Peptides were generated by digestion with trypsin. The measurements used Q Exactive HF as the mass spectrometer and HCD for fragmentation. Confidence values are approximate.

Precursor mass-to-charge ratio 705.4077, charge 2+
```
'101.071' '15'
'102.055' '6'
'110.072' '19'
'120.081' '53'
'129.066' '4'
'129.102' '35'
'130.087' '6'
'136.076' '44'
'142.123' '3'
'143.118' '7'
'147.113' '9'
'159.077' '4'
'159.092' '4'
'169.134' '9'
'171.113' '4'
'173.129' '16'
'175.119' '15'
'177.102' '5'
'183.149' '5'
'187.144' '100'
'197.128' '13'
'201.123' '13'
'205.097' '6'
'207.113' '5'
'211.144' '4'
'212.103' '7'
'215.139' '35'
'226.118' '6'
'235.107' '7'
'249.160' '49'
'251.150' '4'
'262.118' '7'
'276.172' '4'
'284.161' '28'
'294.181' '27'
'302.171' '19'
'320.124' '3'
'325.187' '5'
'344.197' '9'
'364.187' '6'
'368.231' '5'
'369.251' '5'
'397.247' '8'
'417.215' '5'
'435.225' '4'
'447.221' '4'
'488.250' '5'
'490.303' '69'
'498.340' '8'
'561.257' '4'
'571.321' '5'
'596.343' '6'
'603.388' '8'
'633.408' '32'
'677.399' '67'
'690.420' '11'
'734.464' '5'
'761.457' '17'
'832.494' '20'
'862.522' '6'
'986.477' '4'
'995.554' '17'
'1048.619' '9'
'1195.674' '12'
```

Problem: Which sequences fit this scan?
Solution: {"TISLYAASIPVFK": "confident, 99%"}

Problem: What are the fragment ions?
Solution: y(1) +K (147.113); y(2) +F (294.181); y(4) +PV (490.303); y(5) +I (603.388); y(6) +S (690.420); y(7) +A (761.457); y(8) +A (832.494); y(9) +Y (995.554); y(11) +SL (1195.674); b(2) +TI (215.139); b(3) +S (302.171); y(1)-H2O (129.102); y(1)-NH3 (130.087); y(2)-H2O (276.172); b(2)-H2O (197.128); b(3)-H2O (284.161); b(4)-H2O (397.247); a(2) (187.144); internal AS (159.077); internal IS-CO (173.129); internal IP-CO (183.149); internal IS (201.123); internal YA-CO (207.113); internal IP (211.144); internal YA (235.107); internal PVF (344.197); internal SLY (364.187); internal SLYA (435.225); immonium F (120.081); immonium Y (136.076)

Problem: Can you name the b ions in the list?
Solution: b2 and b3.

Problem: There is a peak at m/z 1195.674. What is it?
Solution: The ion at m/z 1195.674 is y(11), corresponding to the last 11 residues (SLYAASIPVFK), charge 1+.

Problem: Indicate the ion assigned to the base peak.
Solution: The peak at m/z 187.144 is a(2): the first 2 residues (TI), charge 1+, minus CO.

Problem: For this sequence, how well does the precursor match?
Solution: Calculated m/z: 705.4056; error: +3.0 ppm.